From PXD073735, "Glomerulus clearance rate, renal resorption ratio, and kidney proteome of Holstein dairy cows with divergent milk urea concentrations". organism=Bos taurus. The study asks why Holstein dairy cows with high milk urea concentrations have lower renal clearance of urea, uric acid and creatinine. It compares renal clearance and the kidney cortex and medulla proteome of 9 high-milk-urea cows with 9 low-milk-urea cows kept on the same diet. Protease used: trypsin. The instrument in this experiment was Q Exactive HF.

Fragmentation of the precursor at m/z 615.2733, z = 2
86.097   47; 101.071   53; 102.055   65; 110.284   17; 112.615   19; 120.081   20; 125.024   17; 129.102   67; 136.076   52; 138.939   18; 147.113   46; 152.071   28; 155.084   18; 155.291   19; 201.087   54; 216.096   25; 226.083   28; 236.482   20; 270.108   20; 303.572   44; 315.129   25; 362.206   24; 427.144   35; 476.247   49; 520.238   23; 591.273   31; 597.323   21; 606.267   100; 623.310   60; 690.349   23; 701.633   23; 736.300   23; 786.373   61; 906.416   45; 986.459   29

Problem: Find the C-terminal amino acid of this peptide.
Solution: The residue is lysine (K).

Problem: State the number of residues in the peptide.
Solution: 10 residues long.

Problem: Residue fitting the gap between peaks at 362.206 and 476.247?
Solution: Gap: 114.041 | Match: asparagine (N) | Residue mass: 114.043

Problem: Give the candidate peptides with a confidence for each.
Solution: QDAEYFNSQK
Conf.: very high

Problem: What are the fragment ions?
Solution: {"a1": 101.07, "imm. E": 102.06, "imm. F": 120.08, "y1-H2O": 129.10, "imm. Y": 136.08, "y1": 147.11, "AE internal": 201.09, "a2": 216.10, "b2-H2O": 226.08, "b3": 315.13, "y3": 362.21, "b4-NH3": 427.14, "y4": 476.25, "prec-H2O(2+)": 606.27, "y5": 623.31, "b6-H2O": 736.30, "y6": 786.37, "y8": 986.46}

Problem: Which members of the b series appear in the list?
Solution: b3.